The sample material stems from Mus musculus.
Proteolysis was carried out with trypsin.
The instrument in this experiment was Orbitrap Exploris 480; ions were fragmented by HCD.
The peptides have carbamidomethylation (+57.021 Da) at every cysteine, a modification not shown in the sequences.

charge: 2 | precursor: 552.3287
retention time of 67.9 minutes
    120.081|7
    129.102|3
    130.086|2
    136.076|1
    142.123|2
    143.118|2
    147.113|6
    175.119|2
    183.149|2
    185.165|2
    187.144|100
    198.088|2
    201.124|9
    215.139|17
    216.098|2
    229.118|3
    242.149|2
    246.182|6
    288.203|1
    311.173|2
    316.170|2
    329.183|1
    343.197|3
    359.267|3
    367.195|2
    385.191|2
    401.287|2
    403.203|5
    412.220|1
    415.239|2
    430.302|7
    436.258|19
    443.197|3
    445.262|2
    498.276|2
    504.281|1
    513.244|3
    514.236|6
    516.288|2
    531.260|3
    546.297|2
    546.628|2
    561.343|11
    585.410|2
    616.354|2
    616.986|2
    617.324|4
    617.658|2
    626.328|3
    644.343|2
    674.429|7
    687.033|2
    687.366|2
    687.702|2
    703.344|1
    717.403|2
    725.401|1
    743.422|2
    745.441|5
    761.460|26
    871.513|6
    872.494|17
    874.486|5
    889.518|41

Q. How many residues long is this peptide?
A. 10 residues.

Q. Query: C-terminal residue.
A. K = lysine.

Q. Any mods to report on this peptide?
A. Negative.

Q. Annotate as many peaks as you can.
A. 147.113 [y1] | 246.182 [y2] | 359.267 [y3] | 430.302 [y4] | 561.343 [y5] | 674.429 [y6] | 761.460 [y7] | 889.518 [y8] | 445.262 [y8^2+] | 215.139 [b2] | 343.197 [b3] | 129.102 [y1-H2O] | 130.086 [y1-NH3] | 871.513 [y8-H2O] | 872.494 [y8-NH3] | 436.258 [y8-H2O^2+] | 412.220 [b4-H2O] | 187.144 [a2] | 198.088 [internal QS-H2O] | 201.124 [internal SI] | 216.098 [internal QS] | 242.149 [internal IQ] | 311.173 [internal IQS-H2O] | 316.170 [internal IMA] | 329.183 [internal IQS] | 403.203 [internal SIMA] | 415.239 [internal MAIV]

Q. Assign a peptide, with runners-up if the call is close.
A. TIQSIMAIVK
Estimated confidence: confident

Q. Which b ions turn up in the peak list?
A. b2 and b3.

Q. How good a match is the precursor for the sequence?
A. Taking 552.3283 as the calculated m/z, the error equals +0.8 ppm.

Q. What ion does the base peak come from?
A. At m/z 187.144 the ion is a2, which denotes the first 2 residues (TI), charge 1+, minus CO.

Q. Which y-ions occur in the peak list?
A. y1, y2, y3, y4, y5, y6, y7 and y8.